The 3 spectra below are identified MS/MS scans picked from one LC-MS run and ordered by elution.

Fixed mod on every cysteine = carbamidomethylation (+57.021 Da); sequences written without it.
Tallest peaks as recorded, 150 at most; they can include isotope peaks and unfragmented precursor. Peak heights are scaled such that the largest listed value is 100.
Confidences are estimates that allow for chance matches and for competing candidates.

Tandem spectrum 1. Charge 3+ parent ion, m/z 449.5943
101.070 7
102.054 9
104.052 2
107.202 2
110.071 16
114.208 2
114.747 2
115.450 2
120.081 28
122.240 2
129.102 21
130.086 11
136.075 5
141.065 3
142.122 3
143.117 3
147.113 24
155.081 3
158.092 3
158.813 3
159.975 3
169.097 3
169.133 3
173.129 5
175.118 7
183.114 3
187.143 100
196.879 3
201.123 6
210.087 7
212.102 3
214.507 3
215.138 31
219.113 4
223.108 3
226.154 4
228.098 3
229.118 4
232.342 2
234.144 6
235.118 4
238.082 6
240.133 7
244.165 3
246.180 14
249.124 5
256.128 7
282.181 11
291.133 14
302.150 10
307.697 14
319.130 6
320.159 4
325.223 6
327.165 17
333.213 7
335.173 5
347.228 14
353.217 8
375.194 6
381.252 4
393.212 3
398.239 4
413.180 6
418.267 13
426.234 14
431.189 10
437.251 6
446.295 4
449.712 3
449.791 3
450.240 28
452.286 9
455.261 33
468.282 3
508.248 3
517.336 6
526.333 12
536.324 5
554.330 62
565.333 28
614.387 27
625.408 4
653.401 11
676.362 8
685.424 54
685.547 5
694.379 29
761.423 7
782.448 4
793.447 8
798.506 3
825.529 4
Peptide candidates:
  KPGTAVVEFATVK, almost certain, 99%
Error: +0.4 ppm
Residues the ladder does not order: K1-P2, G3-A5
Fragment annotation: immonium E 102.054, immonium F 120.081, y1-H2O+ 129.102, y1-NH3+ 130.086, y1+ 147.113, y4-NH3++ 201.123, b2+ 226.154, y2+ 246.180, int(PGT) 256.128, int(FAT-H2O) 302.150, int(FAT) 320.159, int(PGTA) 327.165, y3+ 347.228, y4+ 418.267, int(PGTAV) 426.234, b5-H2O+ 437.251, b5+ 455.261, a6+ 526.333, b6-H2O+ 536.324, b6+ 554.330, y5+ 565.333, b7+ 653.401, y6-H2O+ 676.362, y6+ 694.379, b8+ 782.448, y7+ 793.447

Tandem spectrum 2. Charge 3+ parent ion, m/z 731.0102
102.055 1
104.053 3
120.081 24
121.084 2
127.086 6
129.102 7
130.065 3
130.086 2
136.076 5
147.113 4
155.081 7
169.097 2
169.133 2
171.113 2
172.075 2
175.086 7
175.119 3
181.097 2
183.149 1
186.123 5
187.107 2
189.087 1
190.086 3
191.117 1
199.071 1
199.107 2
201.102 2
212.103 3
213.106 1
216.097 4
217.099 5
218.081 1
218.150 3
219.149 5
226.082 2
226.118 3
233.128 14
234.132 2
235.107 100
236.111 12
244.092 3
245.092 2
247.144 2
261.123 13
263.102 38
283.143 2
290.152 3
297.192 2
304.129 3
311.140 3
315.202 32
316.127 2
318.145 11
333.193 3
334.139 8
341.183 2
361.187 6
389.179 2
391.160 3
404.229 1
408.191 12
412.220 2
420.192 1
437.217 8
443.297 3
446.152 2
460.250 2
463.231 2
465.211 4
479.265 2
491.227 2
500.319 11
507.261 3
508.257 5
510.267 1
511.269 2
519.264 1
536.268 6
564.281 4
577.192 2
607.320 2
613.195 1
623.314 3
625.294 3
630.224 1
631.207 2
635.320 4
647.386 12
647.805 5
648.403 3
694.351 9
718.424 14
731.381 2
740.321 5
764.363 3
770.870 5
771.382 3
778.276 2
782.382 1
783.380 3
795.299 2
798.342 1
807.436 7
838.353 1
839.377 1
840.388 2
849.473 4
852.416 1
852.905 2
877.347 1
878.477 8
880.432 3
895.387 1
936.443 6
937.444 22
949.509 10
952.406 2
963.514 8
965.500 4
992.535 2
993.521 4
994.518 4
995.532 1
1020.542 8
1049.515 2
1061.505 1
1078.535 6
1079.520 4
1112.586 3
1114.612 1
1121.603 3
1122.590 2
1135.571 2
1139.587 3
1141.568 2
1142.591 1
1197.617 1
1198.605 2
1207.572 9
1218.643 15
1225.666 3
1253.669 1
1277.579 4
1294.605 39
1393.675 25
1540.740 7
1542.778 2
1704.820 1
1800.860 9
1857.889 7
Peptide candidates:
  DFAGPYFVSEDNMAFGKPAK, almost certain, 99%
Error: -0.2 ppm
Residues the ladder does not order: D1-F2, P5-Y6, N12-M13
Fragment annotation: immonium E 102.055, immonium M 104.053, immonium F 120.081, immonium F iso1 121.084, int(GP-CO) 127.086, y1-H2O+ 129.102, y1-NH3+ 130.086, immonium Y 136.076, y1+ 147.113, int(GP) 155.081, int(PA) 169.097, int(GK) 186.123, int(VS) 187.107, y2+ 218.150, int(FV-CO) 219.149, int(AGP) 226.118, int(PY-CO) 233.128, int(PY-CO) iso1 234.132, a2+ 235.107, a2+ iso1 236.111, b2-H2O+ 245.092, int(FV) 247.144, int(PY) 261.123, b2+ 263.102, int(YF-CO) 283.143, y3-H2O+ 297.192, int(YF) 311.140, y3+ 315.202, b3-H2O+ 316.127, int(GPY) 318.145, int(FGK) 333.193, b3+ 334.139, int(AGPY) 389.179, b4+ 391.160, int(AFGK) 404.229, int(PYF) 408.191, y4+ 443.297, int(SEDN) 446.152, int(GPYF) 465.211, y5+ 500.319, int(PYFV) 507.261, y6+ 647.386, y12++ 647.805, y7+ 718.424, y14++ 770.870, b7+ 798.342, y9+ 963.514, y10-NH3+ 1061.505, y10+ 1078.535, y11+ 1207.572, y12-NH3+ 1277.579, y12+ 1294.605, y13+ 1393.675, y14+ 1540.740, y16+ 1800.860, y17+ 1857.889

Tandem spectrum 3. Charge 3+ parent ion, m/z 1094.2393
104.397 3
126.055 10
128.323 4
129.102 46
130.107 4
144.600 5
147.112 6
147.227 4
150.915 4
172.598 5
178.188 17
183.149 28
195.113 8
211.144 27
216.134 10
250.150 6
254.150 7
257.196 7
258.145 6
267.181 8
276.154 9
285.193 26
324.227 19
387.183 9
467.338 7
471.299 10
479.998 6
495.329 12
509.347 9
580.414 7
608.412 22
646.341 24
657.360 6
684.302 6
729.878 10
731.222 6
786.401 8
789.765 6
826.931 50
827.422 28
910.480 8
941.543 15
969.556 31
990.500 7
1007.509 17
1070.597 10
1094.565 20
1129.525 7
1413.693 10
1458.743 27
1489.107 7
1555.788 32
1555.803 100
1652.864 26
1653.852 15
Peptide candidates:
  KGVPIIFADELDDSKPPPSSSMPLILQEEK, highly likely, 90%
Error: +0.4 ppm
Residues the ladder does not order: K1-V3, P4-I5, F7-D9, L11-K15, P18-M22, P23-I25, L26-E28
Fragment annotation: y1-H2O+ 129.102, y1-H2O+ iso1 130.107, y1+ 147.112, int(PI-CO) 183.149, int(PP) 195.113, int(PI) 211.144, int(SK) 216.134, int(GVP) 254.150, a3+ 257.196, y2-H2O+ 258.145, b3-H2O+ 267.181, y2+ 276.154, b3+ 285.193, int(PII) 324.227, y3-H2O+ 387.183, int(PIIF) 471.299, b5+ 495.329, a6+ 580.414, b6+ 608.412, y5+ 646.341, int(PIIFAD) 657.360, y13++ 729.878, y15++ 826.931, b9+ 941.543, y8+ 969.556, b10+ 1070.597, y13+ 1458.743, y14+ 1555.803, y15+ 1652.864

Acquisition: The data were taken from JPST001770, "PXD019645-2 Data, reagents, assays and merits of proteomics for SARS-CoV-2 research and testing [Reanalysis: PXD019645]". The protein sample was treated with trypsin for digestion. The experiment used Orbitrap Fusion Lumos as its mass spectrometer.